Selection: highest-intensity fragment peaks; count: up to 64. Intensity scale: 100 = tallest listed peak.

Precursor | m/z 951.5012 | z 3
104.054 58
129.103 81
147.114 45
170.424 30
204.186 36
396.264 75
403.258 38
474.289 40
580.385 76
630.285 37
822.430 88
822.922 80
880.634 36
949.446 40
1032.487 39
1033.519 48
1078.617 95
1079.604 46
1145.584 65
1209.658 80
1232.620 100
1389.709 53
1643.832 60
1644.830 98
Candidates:
1. AIKGPIPQAAMMPTGGVSLDNVEEWIK: 0.90
PTMs: none; Formula: C127H206N32O38S2; Theoretical neutral mass: 2851.4612 Da; Share of listed intensity explained: 72%; Bond coverage: 9 of 26; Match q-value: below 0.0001; From protein: 2-dehydro-3-deoxy-phosphogluconate aldolase (DEACI_0491, A0A8S0X7E2); Precursor neutral mass: 2851.482 Da; Order not shown by the fragments: A1-I6, P7-Q8, P13-V17, D20-I26
Fragment assignments:
- y1, 147.114
- y8, 1032.487
- y9, 1145.584
- y10, 1232.620
- y15, 1643.832
- y15(2+), 822.430
- b6, 580.385
- b8(2+), 403.258
- b10(2+), 474.289
- b11, 1078.617
- b12, 1209.658
- y1-H2O, 129.103
- internal IKGP, 396.264
- imm. M, 104.054
- y15+i, 1644.830

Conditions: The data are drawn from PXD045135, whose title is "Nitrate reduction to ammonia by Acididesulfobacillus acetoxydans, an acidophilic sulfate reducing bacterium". Material from Acididesulfobacillus acetoxydans was analysed. Sample details: strain: DSM 29876; material: cells; medium: anoxic basal medium with glycerol and yeast extract; time: mid-exponential phase; treatment: nitrate as electron acceptor (20 mM nitrate). The sample was digested using trypsin. Acquisition details: instrument Orbitrap Exploris 480, fragmentation HCD.